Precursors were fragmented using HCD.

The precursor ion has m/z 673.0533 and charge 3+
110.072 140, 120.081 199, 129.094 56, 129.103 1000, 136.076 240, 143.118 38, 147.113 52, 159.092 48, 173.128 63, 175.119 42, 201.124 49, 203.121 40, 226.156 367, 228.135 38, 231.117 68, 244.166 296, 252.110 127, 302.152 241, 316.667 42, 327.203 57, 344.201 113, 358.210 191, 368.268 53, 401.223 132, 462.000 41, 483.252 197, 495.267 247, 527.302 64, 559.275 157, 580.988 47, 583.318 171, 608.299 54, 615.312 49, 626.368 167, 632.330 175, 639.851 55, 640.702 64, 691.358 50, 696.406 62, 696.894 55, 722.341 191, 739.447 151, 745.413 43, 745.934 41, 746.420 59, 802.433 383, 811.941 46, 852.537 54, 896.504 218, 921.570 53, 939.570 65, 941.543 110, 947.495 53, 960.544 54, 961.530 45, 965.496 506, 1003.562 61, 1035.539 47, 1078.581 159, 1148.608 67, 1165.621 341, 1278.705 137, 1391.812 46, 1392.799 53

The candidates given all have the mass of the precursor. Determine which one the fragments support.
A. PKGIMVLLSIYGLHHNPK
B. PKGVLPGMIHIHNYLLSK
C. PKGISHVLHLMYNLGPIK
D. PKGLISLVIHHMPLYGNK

A, PKGIMVLLSIYGLHHNPK.

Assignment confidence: 0.99
Matched peaks: 110.072 -> H immonium | 129.103 -> y1-H2O | 136.076 -> Y immonium | 147.113 -> y1 | 173.128 -> internal-LS-CO | 201.124 -> internal-LS | 203.121 -> internal-MV-CO | 226.156 -> b2 | 231.117 -> internal-MV | 244.166 -> y2 | 252.110 -> internal-HN | 302.152 -> internal-GIM | 316.667 -> y5++ | 344.201 -> internal-IMV | 358.210 -> y3 | 401.223 -> internal-GIMV | 483.252 -> y8++ | 495.267 -> y4 | 527.302 -> b5 | 583.318 -> y10++ | 626.368 -> b6 | 632.330 -> y5 | 639.851 -> y11++ | 640.702 -> y17+++ | 739.447 -> b7 | 745.413 -> y6 | 745.934 -> y13++ | 802.433 -> y7 | 852.537 -> b8 | 896.504 -> y16++ | 921.570 -> b9-H2O | 939.570 -> b9 | 960.544 -> y17++ | 965.496 -> y8 | 1078.581 -> y9 | 1165.621 -> y10 | 1278.705 -> y11